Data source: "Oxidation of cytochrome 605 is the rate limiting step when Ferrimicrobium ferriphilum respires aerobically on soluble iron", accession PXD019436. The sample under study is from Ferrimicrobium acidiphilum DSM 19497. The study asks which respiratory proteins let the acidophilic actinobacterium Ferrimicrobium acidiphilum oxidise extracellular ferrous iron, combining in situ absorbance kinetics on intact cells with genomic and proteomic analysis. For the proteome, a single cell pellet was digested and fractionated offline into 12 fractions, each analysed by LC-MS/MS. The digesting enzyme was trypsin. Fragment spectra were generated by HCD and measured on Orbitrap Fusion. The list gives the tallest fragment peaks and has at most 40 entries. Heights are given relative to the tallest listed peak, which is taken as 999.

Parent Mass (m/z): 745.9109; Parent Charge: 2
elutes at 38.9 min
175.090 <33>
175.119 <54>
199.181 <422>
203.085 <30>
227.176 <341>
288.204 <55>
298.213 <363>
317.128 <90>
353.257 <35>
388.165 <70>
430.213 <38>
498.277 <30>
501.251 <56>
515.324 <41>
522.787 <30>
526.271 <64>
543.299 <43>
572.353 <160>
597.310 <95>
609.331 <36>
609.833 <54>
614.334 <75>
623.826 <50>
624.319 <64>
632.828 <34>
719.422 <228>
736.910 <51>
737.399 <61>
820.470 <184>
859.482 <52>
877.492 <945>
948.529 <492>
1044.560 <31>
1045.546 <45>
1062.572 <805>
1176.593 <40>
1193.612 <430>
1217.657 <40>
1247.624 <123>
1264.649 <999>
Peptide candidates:
1. IIAMNAGTFGNIIR (almost certain, 99%)
Modified residues: none; Calculated monoisotopic mass: 1489.8075 Da; Precursor error: -0.2 ppm; Bond coverage: 10 of 13; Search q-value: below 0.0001; Source protein: (S)-3-amino-2-methylpropionate transaminase (davT1, A0A0D8FYL7); Location: 378-391; Observed mass: 1489.807 Da
Interpreted peaks:
- 175.119: y1
- 288.204: y2
- 572.353: y5
- 719.422: y6
- 820.470: y7
- 877.492: y8
- 948.529: y9
- 1062.572: y10
- 1193.612: y11
- 597.310: y11^2
- 1264.649: y12
- 632.828: y12^2
- 227.176: b2
- 298.213: b3
- 543.299: b5
- 614.334: b6
- 859.482: y8-18
- 1044.560: y10-18
- 1045.546: y10-17
- 522.787: y10-18^2
- 1176.593: y11-17
- 1247.624: y12-17
- 623.826: y12-18^2
- 624.319: y12-17^2
- 526.271: b5-17
- 199.181: a2
- 736.910: prec-18^2
- 737.399: prec-17^2
- 175.090: internal AM-28
- 203.085: internal AM
- 317.128: internal AMN
- 388.165: internal AMNA
- 430.213: internal IAMN